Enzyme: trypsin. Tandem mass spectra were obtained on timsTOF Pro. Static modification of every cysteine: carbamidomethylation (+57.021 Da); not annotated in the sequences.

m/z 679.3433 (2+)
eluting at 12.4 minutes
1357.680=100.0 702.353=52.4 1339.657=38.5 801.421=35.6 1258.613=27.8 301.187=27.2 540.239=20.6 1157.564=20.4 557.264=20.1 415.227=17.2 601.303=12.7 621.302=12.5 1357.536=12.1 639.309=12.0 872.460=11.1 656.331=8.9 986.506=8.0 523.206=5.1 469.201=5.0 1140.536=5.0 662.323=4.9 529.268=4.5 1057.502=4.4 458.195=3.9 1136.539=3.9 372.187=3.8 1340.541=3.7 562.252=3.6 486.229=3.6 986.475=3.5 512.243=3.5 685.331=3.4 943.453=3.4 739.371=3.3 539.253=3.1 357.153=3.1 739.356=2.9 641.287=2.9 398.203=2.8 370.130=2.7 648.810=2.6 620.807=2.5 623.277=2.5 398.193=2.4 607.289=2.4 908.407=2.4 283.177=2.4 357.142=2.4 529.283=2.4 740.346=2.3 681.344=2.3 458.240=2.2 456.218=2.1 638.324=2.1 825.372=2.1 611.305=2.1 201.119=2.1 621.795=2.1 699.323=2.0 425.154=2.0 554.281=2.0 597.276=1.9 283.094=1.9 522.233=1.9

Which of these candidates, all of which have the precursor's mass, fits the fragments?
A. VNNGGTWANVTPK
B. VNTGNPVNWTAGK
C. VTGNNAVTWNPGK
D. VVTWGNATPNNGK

C

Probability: 99%
Annotation:
y3: 301.187
y4: 415.227
y5: 601.303
y6: 702.353
y7: 801.421
y8: 872.460
y9: 986.506
y11: 1157.564
y12: 1258.613
b2: 201.119
b4: 372.187
b5: 486.229
b6: 557.264
b7: 656.331
b9: 943.453
b10: 1057.502
y3-H2O: 283.177
y4-NH3: 398.203
y6-NH3: 685.331
y11-NH3: 1140.536
y12-H2O 2+: 620.807
y12-NH3 2+: 621.302
b5-NH3: 469.201
b6-H2O: 539.253
b6-NH3: 540.239
b7-H2O: 638.324
b7-NH3: 639.309
b8-H2O: 739.371
b8-NH3: 740.346
b11-H2O: 1136.539
a6: 529.268
precursor: 1357.680
internal GNNA: 357.153
internal AVTW: 458.240